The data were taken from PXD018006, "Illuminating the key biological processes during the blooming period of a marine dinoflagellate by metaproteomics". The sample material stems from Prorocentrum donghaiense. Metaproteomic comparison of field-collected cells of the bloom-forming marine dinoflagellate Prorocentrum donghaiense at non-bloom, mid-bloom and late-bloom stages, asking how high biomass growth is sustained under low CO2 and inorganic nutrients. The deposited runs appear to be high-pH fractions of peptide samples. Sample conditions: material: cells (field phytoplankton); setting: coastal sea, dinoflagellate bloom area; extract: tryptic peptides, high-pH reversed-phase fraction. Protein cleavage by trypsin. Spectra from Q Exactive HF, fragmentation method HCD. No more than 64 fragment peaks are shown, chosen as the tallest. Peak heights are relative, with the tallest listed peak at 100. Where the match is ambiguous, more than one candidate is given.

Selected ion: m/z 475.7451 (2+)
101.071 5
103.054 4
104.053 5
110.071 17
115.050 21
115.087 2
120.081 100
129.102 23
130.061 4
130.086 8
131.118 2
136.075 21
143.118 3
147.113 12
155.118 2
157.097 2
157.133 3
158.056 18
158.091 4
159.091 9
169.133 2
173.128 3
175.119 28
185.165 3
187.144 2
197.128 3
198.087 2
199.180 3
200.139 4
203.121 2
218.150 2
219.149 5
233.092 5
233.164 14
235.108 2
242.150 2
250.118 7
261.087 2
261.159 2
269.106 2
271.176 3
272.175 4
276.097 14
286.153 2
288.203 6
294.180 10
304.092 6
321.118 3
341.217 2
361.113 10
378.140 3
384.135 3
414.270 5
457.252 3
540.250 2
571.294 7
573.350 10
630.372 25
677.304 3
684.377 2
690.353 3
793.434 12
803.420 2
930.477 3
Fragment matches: 175.119: y1 +R | 288.203: y2 +L | 573.350: y4 +VW | 630.372: y5 +G | 793.434: y6 +Y | 158.056: b1 +[+43.0058]-N | 321.118: b2 +Y | 378.140: b3 +G | 158.091: y1-NH3 | 271.176: y2-NH3 | 457.252: y3-NH3 | 304.092: b2-NH3 | 361.113: b3-NH3 | 130.061: a1 | 136.075: imm. Y | 159.091: imm. W
Match: [+43.0058]-NYGVWLR, probability 85% / something unlisted, probability 15%
Modified residues: carbamylation on the N-terminus | Chemical formula: C44H63N13O11 | Share of listed intensity explained: 33% | Precursor neutral mass: 949.476 Da | Residues the ladder does not order: V4-W5